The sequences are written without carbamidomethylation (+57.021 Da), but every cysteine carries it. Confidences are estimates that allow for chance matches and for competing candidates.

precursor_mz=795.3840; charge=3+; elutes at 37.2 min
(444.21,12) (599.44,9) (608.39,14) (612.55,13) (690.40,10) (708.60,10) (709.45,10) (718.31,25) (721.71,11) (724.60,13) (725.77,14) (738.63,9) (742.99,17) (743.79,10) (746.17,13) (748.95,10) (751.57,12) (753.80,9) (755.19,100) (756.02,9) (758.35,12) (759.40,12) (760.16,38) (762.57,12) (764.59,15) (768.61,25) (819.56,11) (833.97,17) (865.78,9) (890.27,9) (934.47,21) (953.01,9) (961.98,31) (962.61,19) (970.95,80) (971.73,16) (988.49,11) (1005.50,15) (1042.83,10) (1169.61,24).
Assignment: [Formyl]-SQAEPLSGNKEPLADTSNNQQK, 30%
Measured neutral mass: 2383.130 Da
Peak identities:
mz,ion
444.21,b4
599.44,y11-H2O^2
608.39,y11^2
690.40,b13^2
718.31,y6
725.77,b14^2
819.56,y7
833.97,b16^2
934.47,y8
961.98,y18-H2O^2
970.95,y18^2
988.49,y9-NH3
1005.50,y9
1169.61,b11

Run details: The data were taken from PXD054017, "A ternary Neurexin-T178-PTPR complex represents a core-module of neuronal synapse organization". Species listed for the study: Mus musculus and Rattus norvegicus. Sample conditions: material: brain membrane fraction; treatment: affinity purification with anti-RTN4R; method: Orbitrap Elite, CID top10. Enzyme: trypsin. Fragments were measured at unit resolution, so match them within 0.5 m/z.